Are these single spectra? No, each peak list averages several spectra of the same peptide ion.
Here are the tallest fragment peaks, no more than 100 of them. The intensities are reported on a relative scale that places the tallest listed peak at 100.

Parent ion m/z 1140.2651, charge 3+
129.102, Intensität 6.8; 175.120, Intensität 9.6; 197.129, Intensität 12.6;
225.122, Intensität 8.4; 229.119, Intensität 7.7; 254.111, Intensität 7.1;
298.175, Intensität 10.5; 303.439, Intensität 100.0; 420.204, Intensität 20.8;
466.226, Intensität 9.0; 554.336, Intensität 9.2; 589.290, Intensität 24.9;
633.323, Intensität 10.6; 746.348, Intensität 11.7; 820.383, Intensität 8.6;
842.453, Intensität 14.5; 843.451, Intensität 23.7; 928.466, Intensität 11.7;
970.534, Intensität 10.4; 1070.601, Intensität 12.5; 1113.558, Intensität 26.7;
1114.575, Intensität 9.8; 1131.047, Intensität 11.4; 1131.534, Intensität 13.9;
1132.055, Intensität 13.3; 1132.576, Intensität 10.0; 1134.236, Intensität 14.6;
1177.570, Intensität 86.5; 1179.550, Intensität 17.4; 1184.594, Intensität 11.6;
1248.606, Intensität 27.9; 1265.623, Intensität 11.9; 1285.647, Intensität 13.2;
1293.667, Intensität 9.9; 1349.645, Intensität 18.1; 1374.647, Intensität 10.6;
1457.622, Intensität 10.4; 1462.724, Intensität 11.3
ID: LDVSTTESLLIDKAQQLTLTAPEM(ox)TALVGGMR
Estimated confidence: good, 90%
Molecular formula: C146H252N38O51S2 | Bonds covered: 9 of 31 | Residues whose order the peaks leave open: L1-D2, V3-E7, L9-T18, P22-V28, G29-M31
Interpreted peaks: 1177.57 = y11; 1248.61 = y12; 1113.56 = y11-CH4SO; 589.29 = y11²⁺; 420.20 = y4; 1349.65 = y13; 1134.24 = p-H2O³⁺; 1285.65 = y13-CH4SO; 746.35 = b7; 928.47 = b9-H2O; 1184.59 = y12-CH4SO; 1462.72 = y14; 970.53 = b18-NH3²⁺; 1293.67 = y24²⁺; 1114.58 = y11-CH4SO isotope; 175.12 = y1; 229.12 = b2

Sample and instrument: The sample was taken from Escherichia coli. Peptides were fragmented with HCD.